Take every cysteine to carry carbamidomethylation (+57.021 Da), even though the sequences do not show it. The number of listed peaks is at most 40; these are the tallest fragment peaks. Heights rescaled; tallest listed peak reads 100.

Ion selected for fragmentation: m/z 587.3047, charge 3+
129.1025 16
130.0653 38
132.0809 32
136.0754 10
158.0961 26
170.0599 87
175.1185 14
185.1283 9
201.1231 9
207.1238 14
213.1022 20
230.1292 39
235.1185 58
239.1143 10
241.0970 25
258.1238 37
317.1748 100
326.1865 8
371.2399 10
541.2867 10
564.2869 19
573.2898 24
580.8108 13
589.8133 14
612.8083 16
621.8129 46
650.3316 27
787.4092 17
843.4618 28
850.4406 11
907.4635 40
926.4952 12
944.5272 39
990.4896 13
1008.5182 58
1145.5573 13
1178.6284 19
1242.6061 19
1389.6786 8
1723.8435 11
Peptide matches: {"WAIFPHTGSLGAM[Oxidation]TVR": "99%"}
Molecular formula: C80H122N22O21S | Calculated monoisotopic mass: 1758.8876 Da | Precursor mass error: +2.7 ppm | Cleavages seen: 10 of 15 | Protein match: Alpha-mannosidase (SMACR_00353, A0A8S8ZHH8) | Measured neutral mass: 1758.892 Da | Order not fixed by the main ion series: S9-L10, G11-V15
Marked peaks: 175.1185 -> y1, 230.1292 -> a2, 258.1238 -> b2, 541.2867 -> y11-CH4SO 2+, 564.2869 -> y11-H2O 2+, 573.2898 -> y11 2+, 589.8133 -> y12-CH4SO 2+, 612.8083 -> y12-H2O 2+, 621.8129 -> y12 2+, 650.3316 -> y6, 787.4092 -> y15 2+, 843.4618 -> y9-CH4SO, 850.4406 -> y8, 907.4635 -> y9, 990.4896 -> y10-H2O, 1008.5182 -> y10, 1145.5573 -> y11, 1178.6284 -> y12-CH4SO, 1242.6061 -> y12, 1389.6786 -> y13

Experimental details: Material from Sordaria macrospora was analysed. Recorded for this sample: strain: R19027 (wild type); genotype: wild type; genome: PRJNA391581; material: mycelium; time: 7 days; medium: BMM liquid medium; method: trypsin digestion, pH 8. Peptides were generated by digestion with trypsin.